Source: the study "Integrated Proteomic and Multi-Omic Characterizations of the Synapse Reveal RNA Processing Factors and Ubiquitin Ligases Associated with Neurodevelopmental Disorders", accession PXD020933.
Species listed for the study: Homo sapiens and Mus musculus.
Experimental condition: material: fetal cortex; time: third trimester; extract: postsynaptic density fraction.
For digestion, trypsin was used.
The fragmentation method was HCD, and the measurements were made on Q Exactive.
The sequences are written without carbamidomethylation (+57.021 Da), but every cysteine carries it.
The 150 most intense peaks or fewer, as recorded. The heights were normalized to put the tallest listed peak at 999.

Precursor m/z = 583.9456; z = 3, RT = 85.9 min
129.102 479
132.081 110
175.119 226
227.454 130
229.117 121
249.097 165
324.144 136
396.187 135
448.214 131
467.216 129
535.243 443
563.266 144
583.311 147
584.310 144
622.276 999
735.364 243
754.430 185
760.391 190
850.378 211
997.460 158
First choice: WHTQDLSFLSSSADR, 90%
Calculated monoisotopic mass: 1748.8118 Da
Precursor error: +1.8 ppm
Share of listed intensity explained: 58%
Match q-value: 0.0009
Precursor neutral mass: 1748.815 Da
Labelled peaks: 175.119 is y1 | 448.214 is y4 | 535.243 is y5 | 622.276 is y6 | 735.364 is y7 | 324.144 is b2 | 850.378 is b7-H2O | 997.460 is b8-H2O | 229.117 is internal-DL